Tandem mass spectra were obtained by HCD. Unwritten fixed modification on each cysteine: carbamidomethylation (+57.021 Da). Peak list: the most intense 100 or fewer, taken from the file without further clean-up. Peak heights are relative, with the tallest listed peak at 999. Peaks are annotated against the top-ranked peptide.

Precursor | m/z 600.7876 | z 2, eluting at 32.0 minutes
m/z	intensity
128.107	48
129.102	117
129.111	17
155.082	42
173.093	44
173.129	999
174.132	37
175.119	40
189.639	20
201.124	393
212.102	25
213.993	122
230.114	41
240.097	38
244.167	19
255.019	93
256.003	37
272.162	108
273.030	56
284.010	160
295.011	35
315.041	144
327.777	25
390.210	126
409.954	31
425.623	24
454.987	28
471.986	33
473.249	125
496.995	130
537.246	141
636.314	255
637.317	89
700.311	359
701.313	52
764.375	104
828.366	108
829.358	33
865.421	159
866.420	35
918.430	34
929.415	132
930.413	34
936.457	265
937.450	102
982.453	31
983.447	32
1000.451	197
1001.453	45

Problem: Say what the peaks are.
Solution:
ion	m/z
a2+	173.129
b2+	201.124
y5+	700.311
y8-CH4SO+	936.457
y5-CH4SO+	636.314
y8+	1000.451
y7-CH4SO+	865.421
y4+	537.246
y7+	929.415
y3+	390.210
y4-CH4SO+	473.249
y6+	828.366
b3+	272.162
y5-CH4SO+ M+1	637.317
y5+ M+1	701.313
y8+ M+1	1001.453
AT internal	173.093
AT-H2O internal	155.082
TQ internal	230.114
y1+	175.119
a2+ M+1	174.132
y7-CH4SO+ M+1	866.420
y7+ M+1	930.413
TQ-H2O internal	212.102
a3+	244.167

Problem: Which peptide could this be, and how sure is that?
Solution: SIATQYM(ox)TNR, firm, 99%

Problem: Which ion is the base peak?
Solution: m/z 173.129 is assigned as a2+, that is, the first 2 residues (SI), charge 1+, minus CO.

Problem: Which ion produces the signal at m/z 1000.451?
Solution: m/z 1000.451 is identified as y8+, representing the last 8 residues (ATQYMTNR), charge 1+.